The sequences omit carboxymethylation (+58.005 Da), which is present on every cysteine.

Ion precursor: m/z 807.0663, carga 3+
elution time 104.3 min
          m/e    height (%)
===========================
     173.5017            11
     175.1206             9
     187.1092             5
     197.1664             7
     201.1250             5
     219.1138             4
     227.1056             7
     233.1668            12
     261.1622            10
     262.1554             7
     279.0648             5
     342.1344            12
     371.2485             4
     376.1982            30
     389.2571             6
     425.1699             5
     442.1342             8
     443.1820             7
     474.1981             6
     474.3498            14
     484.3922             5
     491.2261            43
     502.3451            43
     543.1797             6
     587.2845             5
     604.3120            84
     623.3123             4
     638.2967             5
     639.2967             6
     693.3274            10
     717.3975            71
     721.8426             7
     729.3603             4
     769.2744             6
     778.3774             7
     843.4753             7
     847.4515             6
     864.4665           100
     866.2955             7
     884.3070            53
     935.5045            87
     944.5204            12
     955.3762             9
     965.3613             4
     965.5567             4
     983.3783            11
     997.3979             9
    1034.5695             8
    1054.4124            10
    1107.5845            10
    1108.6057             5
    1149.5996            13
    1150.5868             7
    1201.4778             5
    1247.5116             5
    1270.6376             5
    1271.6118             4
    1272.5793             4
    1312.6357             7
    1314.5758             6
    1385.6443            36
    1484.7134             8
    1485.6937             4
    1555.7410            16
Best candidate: KIFLPEDTYM[Dioxidation]DVAFLLDNSR (prob. 90%)
Chemical formula: C109H167N25O35S; Calculated mass: 2418.1777 Da; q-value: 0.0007
Peak annotations:
175.1206,y1
219.1138,int. AF
227.1056,int. PE
233.1668,int. IF-CO
261.1622,int. IF
262.1554,y2
342.1344,int. PED
371.2485,b3-H2O
376.1982,y3
389.2571,b3
442.1342,int. YM[Dioxidation]D
443.1820,int. PEDT
474.1981,y4-NH3
474.3498,a4
491.2261,y4
502.3451,b4
543.1797,int. DTYM[Dioxidation]
587.2845,y5-NH3
604.3120,y5
693.3274,b11(2+)
717.3975,y6
769.2744,int. PEDTYM[Dioxidation]
778.3774,b13(2+)
843.4753,b7
864.4665,y7
935.5045,y8
944.5204,b8
1034.5695,y9
1107.5845,b9
1149.5996,y10
1312.6357,y11
1385.6443,b11
1484.7134,b12
1555.7410,b13

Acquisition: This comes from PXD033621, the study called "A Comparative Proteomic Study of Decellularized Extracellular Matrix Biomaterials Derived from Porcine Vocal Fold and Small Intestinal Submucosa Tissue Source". The origin of the sample is Sus scrofa. Sample conditions: material: small intestinal submucosa; treatment: decellularized (commercial). Protein cleavage by trypsin. Instrument used: Orbitrap Fusion.